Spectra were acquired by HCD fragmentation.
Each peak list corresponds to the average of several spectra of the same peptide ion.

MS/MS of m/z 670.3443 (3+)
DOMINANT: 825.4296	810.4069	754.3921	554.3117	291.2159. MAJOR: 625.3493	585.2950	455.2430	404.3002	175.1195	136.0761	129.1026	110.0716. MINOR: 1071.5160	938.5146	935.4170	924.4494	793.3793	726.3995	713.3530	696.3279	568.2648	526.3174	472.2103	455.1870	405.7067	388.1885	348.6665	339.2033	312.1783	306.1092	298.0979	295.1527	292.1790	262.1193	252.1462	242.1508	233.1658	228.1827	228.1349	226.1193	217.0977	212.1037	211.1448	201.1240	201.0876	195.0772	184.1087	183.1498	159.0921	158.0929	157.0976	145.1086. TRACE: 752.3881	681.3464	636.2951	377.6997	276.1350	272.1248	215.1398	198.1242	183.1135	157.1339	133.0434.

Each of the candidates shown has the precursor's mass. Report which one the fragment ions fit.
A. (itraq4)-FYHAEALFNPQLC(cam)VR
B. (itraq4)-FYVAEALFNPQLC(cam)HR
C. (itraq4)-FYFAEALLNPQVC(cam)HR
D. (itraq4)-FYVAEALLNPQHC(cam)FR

It's B: (itraq4)-FYVAEALFNPQLC(cam)HR.

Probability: 99%
Fragment ions:
110.0716,imm. H
133.0434,imm. C(cam)
136.0761,imm. Y
145.1086,intact tag
158.0929,y1-NH3
175.1195,y1
184.1087,internal NP-CO
198.1242,internal PQ-CO
201.0876,internal AE
212.1037,internal NP
226.1193,internal PQ
242.1508,internal QL
262.1193,internal FN
272.1248,internal AEA
292.1790,b1
295.1527,y2-NH3
298.0979,internal C(cam)H
312.1783,y2
339.2033,internal PQL
348.6665,y5-NH3++
405.7067,y6++
455.1870,y3-NH3
455.2430,b2
472.2103,y3
526.3174,a3
554.3117,b3
568.2648,y4-NH3
585.2950,y4
625.3493,b4
636.2951,internal PQLC(cam)H
696.3279,y5-NH3
713.3530,y5
726.3995,a5
754.3921,b5
793.3793,y6-NH3
810.4069,y6
825.4296,b6
924.4494,y7
938.5146,b7
1071.5160,y8